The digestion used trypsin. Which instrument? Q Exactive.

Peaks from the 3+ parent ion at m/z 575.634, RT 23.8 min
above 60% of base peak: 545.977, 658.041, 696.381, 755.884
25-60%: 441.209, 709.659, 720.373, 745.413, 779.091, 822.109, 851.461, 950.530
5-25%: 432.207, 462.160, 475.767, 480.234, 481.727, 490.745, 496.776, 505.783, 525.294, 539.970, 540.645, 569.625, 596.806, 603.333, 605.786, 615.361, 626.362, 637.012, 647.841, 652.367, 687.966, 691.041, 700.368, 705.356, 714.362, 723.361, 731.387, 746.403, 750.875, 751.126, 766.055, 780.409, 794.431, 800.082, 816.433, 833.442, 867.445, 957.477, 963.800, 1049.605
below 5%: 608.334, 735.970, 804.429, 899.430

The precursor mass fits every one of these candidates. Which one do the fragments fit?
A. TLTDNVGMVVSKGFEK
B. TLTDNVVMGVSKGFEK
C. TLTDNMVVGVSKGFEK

TLTDNMVVGVSKGFEK (C).

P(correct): 99%
Peak labels:
608.334  y(5)
794.431  y(7)
851.461  y(8)
950.530  y(9)
475.767  y(9)++
1049.605  y(10)
525.294  y(10)++
647.841  y(12)++
705.356  y(13)++
755.884  y(14)++
833.442  y(8)-H2O
569.625  parent-H2O+++